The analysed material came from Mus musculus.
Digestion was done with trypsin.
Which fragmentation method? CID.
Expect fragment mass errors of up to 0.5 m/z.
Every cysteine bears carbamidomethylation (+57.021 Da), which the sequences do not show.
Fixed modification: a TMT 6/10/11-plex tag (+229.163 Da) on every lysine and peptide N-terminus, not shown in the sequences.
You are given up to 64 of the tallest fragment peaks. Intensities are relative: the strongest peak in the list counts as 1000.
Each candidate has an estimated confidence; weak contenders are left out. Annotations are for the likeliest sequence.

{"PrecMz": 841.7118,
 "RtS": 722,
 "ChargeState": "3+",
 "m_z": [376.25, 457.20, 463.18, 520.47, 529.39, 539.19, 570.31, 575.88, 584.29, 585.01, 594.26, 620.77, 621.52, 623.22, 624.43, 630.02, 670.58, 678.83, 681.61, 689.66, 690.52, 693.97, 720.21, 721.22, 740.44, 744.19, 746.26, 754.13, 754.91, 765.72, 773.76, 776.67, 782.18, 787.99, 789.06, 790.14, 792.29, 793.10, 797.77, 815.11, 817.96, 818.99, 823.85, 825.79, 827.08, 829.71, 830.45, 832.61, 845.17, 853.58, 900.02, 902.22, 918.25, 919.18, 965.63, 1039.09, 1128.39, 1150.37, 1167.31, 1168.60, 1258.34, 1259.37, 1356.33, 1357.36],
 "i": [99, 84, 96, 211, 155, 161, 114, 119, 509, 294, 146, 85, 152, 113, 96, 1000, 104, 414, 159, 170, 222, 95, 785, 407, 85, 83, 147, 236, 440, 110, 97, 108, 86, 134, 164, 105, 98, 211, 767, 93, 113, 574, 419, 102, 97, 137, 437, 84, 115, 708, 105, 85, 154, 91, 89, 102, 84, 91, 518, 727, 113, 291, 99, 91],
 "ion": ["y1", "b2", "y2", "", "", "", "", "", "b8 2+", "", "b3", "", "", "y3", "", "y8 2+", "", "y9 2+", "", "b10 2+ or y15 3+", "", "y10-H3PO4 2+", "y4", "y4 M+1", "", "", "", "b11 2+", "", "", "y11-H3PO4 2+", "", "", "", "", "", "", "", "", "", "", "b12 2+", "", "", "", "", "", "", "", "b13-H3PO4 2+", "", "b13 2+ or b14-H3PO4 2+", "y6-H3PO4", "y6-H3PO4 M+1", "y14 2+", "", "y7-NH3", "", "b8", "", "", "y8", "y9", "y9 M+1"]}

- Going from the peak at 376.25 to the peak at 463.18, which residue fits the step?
  A gap of 86.93 fits serine (S), residue mass 87.03.

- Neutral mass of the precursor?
  2522.114 Da, obtained as 3 × (m/z − 1.00728).

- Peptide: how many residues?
  Residue count: 17.

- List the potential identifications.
  VQHNGNCQPNEES[+79.9663]PCSK (0.99)

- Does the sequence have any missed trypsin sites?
  None present.

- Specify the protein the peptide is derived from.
  Splicing regulatory glutamine/lysine-rich protein 1 (Srek1, Q8BZX4), residues 474 to 490.

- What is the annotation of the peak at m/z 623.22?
  The peak at m/z 623.22 is the ion y3, which here means the last 3 residues (CSK), charge 1+.